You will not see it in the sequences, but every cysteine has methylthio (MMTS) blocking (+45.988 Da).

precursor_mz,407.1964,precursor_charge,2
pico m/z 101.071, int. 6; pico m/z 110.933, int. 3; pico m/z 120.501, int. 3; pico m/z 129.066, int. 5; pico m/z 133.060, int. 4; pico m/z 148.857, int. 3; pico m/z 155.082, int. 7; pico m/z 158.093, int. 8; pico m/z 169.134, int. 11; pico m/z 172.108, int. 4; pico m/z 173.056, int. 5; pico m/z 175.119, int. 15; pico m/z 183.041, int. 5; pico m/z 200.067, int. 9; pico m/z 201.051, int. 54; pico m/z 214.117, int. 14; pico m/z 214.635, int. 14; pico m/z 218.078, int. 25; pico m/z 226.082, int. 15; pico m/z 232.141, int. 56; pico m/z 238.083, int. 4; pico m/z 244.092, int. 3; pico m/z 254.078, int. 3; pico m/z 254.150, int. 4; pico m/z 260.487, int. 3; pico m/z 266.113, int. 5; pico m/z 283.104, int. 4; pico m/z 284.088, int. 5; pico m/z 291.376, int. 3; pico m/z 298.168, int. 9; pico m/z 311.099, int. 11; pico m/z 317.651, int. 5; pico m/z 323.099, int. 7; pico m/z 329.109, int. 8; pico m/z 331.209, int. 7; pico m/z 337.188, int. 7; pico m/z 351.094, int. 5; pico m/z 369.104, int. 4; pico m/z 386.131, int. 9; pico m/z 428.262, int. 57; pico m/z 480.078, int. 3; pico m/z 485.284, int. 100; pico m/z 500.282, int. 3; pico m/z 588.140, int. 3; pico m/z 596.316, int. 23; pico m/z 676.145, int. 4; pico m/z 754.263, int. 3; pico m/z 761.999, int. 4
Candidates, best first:
  [+27.9949]-GDQGPVGR (0.85)
Modifications: formylation on the N-terminus
Error: +0.7 ppm
Share of listed intensity explained: 69%
Cleavages seen: 6 of 7
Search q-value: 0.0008
Source protein: Collagen alpha-2(I) chain (Col1a2, Q01149)
Position in protein: 829-836
Explained peaks: 101.071 Q immonium; 155.082 int GP; 158.093 y1-NH3; 173.056 a2; 175.119 y1; 183.041 b2-H2O; 201.051 b2; 214.635 y4++; 232.141 y2; 244.092 int DQ; 254.150 int GPV; 311.099 b3-H2O; 329.109 b3; 331.209 y3; 369.104 b4-NH3; 386.131 b4; 428.262 y4; 485.284 y5; 596.316 y6-NH3

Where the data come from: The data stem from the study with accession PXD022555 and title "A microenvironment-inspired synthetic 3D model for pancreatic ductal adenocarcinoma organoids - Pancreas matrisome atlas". Derived from Mus musculus. Atlas of the normal mouse pancreas matrisome, built to inform a synthetic 3D matrix for pancreatic ductal adenocarcinoma organoids. Extracellular matrix proteins from normal pancreata of 10 C57BL/6 mice were profiled by label-free LC-MS/MS. The sample: strain: C57BL/6; material: pancreas; health: normal; extract: extracellular matrix proteins. Proteolytic enzyme: trypsin. Instrument = Q Exactive HF-X.